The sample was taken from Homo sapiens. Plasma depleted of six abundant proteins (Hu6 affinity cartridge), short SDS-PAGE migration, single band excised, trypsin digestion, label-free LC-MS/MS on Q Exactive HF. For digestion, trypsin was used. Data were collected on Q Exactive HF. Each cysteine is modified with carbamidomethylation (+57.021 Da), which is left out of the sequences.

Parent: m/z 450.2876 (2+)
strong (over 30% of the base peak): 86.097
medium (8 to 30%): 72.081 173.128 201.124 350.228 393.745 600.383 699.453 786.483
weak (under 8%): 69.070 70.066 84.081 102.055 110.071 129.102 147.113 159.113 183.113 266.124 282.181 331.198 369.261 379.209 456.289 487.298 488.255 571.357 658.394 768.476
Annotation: 70.066 P immonium; 72.081 V immonium; 84.081 K-17 immonium; 86.097 L/I immonium; 129.102 y1-18; 147.113 y1; 173.128 a2; 183.113 b2-18; 201.124 b2; 282.181 b3-18; 331.198 y3; 350.228 y6(2+); 369.261 int(VIR); 393.745 y7(2+); 456.289 int(SVIR); 487.298 y4; 600.383 y5; 699.453 y6; 768.476 y7-18; 786.483 y7
Candidate peptides:
* ISVIRPSK	99%
Elemental formula: C40H74N12O11
Calculated mass: 898.5600 Da
Precursor error: +0.7 ppm
Explained intensity: 93%
Cleavages seen: 6 of 7
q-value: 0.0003
Species: Homo sapiens
Observed mass: 898.561 Da